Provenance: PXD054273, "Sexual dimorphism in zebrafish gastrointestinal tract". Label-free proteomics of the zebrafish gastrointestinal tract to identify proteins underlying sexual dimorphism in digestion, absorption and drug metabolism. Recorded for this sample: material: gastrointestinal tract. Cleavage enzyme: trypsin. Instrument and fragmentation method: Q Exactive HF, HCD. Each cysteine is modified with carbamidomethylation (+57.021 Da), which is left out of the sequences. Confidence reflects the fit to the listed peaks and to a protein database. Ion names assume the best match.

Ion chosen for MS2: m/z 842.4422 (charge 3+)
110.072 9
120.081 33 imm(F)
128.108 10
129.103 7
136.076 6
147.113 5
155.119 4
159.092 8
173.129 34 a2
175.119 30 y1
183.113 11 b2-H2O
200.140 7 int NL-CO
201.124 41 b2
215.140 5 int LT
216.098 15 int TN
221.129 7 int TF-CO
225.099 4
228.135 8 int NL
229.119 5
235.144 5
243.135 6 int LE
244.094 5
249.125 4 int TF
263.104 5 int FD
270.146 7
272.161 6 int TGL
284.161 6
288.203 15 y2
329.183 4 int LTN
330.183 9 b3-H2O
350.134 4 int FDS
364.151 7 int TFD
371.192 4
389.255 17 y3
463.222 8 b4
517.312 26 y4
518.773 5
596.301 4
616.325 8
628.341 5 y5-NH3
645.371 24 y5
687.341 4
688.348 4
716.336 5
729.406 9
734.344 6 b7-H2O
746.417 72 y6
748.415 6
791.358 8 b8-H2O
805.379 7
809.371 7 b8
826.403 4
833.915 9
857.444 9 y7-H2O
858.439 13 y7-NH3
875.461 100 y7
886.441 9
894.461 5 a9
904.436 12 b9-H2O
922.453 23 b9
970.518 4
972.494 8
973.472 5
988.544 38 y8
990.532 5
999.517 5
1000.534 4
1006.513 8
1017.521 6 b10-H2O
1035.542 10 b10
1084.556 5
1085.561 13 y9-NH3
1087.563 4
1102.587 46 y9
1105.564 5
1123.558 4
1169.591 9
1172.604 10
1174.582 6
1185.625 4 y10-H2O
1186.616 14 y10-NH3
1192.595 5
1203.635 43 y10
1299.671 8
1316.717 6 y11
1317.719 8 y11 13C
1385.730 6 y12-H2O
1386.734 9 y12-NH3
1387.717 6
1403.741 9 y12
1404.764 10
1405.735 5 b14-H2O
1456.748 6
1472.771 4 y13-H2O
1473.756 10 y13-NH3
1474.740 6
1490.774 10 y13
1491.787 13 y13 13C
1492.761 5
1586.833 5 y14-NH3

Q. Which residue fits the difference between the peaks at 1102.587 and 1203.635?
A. A gap of 101.048 fits threonine (T), residue mass 101.048.

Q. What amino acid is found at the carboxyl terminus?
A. Arginine, R.

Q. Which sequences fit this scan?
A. VTFDSTTGLLSSLTNLETQQTIR - 0.99